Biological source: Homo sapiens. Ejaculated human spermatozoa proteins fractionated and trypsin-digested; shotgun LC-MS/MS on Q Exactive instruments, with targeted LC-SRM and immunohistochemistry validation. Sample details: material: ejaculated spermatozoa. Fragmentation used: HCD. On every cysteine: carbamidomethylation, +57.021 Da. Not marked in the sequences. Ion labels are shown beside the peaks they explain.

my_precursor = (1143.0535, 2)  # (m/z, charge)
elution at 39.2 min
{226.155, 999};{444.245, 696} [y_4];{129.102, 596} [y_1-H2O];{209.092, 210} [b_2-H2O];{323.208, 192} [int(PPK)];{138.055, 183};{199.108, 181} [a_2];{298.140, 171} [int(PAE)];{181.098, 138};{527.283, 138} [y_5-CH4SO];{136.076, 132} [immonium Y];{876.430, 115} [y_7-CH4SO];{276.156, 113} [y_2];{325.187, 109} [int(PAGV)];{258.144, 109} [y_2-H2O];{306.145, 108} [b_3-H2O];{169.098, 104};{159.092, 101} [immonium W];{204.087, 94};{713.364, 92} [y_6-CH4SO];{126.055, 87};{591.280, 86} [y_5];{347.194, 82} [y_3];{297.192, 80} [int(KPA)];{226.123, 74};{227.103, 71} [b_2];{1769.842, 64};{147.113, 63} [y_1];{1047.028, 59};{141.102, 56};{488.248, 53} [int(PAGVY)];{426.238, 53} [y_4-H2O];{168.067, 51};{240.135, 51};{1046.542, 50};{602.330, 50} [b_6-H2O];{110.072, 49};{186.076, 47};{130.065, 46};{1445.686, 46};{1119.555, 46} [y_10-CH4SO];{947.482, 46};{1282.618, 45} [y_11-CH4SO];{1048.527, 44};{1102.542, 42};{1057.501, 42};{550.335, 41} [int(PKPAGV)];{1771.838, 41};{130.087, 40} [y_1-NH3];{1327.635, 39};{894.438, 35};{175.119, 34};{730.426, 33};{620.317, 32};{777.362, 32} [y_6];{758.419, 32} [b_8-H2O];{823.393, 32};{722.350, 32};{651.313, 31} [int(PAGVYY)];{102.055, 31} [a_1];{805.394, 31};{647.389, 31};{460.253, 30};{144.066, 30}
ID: EPPKPAGVYYATAYWM(ox)PAEK [0.90]
PTMs: oxidation on M16
Formula: C108H153N23O30S
Precursor error: +2.2 ppm
Protein match: Phospholipase B-like 1 (PLBD1, Q6P4A8)
Taxon: Homo sapiens
Order not fixed by the main ion series: E1-P2, P3-Y14